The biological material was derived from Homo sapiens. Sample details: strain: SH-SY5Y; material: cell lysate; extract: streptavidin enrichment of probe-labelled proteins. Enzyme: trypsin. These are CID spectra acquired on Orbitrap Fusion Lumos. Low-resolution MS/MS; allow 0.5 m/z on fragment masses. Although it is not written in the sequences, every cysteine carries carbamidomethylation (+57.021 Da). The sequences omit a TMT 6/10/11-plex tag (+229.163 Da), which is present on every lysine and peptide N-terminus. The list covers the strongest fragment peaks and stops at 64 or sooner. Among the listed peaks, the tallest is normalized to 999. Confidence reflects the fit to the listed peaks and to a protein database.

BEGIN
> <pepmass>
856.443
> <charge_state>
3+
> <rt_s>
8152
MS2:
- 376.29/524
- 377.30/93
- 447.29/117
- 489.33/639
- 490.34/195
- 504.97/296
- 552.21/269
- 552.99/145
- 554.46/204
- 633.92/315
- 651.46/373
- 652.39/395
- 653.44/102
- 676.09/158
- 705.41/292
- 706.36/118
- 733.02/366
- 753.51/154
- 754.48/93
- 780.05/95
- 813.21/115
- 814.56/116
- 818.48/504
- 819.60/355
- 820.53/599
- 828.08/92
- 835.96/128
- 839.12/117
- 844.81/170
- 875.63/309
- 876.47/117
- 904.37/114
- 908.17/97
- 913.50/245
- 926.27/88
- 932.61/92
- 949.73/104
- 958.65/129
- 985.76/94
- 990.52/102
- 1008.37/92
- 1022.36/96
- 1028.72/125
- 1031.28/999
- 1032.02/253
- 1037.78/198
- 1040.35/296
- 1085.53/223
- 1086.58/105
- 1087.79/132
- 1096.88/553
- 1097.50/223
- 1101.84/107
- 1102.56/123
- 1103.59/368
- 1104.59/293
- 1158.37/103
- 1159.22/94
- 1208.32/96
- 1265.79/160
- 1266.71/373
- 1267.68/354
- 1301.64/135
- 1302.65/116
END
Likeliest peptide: TFQVLGN(+0.98)LYSEGDCTYLK
P(correct): 90%
Alternative assignments: n/a
PTMs: deamidation on N7
Elemental formula: C110[13C]8H181N23[15N]2O36S
Monoisotopic mass: 2566.3031 Da
Share of listed intensity explained: 53%
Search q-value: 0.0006
Protein match: Methylcrotonoyl-CoA carboxylase subunit alpha, mitochondrial (MCCC1, Q96RQ3)
Protein positions: 582-599
Organism: Homo sapiens
Order taken from the database: T1-V4, G6-N7, S10-E11, G12-D13
Assignments:
| m/z | ion |
|---|---|
| 489.33 | y(2) |
| 1096.88 | b(17)++ |
| 376.29 | y(1) |
| 818.48 | b(5) |
| 652.39 | y(3) |
| 1266.71 | b(9) |
| 651.46 | y(9)++ |
| 1103.59 | b(8) |
| 733.02 | y(10)++ |
| 1267.68 | b(9) 13C |
| 633.92 | b(9)++ |
| 875.63 | y(13)++ |
| 1104.59 | b(8) 13C |
| 705.41 | b(4) |
| 913.50 | y(5) |
| 1085.53 | y(7) |
| 490.34 | y(2) 13C |
| 753.51 | y(4) |
| 1301.64 | y(9) |
| 958.65 | b(15)++ |
| 706.36 | b(4) 13C |
| 1302.65 | y(9) 13C |
| 653.44 | y(3) 13C |
| 990.52 | b(7) |
| 908.17 | b(14)++ |
| 377.30 | y(1) 13C |
| 754.48 | y(4) 13C |
| 828.08 | b(13)++ |